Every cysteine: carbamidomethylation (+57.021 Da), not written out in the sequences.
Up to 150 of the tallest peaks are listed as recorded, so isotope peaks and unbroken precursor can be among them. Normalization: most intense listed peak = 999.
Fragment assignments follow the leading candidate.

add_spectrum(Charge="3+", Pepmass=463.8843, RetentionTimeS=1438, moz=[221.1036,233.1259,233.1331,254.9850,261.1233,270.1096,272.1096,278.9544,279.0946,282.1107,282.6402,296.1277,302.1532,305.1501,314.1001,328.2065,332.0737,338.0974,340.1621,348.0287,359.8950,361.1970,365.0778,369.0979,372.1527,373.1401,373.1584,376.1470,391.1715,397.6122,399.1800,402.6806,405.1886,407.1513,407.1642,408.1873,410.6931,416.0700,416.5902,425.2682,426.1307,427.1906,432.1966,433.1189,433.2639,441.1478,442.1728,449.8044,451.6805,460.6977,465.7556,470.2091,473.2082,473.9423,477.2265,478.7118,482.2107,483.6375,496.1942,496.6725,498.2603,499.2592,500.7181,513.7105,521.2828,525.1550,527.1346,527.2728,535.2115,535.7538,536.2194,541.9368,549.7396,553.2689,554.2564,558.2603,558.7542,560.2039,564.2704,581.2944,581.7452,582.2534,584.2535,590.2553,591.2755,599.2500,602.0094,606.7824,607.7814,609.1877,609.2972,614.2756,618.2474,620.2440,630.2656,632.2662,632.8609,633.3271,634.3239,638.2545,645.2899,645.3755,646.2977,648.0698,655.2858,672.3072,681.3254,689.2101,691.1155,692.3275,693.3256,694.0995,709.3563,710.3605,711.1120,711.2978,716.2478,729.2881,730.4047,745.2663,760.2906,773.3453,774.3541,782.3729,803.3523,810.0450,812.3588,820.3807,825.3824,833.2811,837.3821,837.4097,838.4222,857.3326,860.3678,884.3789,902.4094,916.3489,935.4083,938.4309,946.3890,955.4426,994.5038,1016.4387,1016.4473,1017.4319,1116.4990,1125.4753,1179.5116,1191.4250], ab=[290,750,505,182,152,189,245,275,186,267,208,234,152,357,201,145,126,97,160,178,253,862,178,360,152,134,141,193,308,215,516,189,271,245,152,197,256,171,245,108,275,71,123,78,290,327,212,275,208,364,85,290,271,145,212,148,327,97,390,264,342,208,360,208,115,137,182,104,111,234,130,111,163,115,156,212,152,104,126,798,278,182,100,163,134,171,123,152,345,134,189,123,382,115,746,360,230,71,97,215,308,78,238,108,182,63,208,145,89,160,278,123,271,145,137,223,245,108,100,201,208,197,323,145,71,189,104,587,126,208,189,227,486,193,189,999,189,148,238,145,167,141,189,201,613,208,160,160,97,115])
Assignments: 884.3789 [y6-17]; 361.1970 [y2]; 581.2944 [y4-64]; 630.2656 [y9-17^2]; 498.2603 [y3]; 645.2899 [y4]; 581.7452 [y8-17^2]; 709.3563 [y5-64]; 646.2977 [y4+i]; 837.4097 [y6-64]; 499.2592 [y3+i]; 1016.4387 [y7]; 773.3453 [y5]; 599.2500 [b9-18^2]; 590.2553 [y8^2]; 710.3605 [y5-64+i]; 1179.5116 [y8]
Sequence: LPYDQQM(+15.99)HWR (prob. 99%)
Modifications: oxidation on M7; Elemental formula: C62H88N18O17S; Monoisotopic mass: 1388.6296 Da; Precursor error: +1.1 ppm; Share of listed intensity explained: 19%; Backbone bonds with an ion: 6 of 9; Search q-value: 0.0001; Protein: 3-methylmercaptopropionyl-CoA ligase (CCNA_00970, A0A0H3C895); Location: 355-364; Species: Caulobacter vibrioides; Measured neutral mass: 1388.631 Da; Residues whose order the peaks leave open: L1-P2, D4-Q5, W9-R10

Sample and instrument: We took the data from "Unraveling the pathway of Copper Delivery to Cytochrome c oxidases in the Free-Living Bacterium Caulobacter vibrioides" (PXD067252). Derived from Caulobacter vibrioides NA1000. Experimental condition: strain: NA1000; material: whole cells. The sample was digested using trypsin. The instrument in this experiment was timsTOF Pro.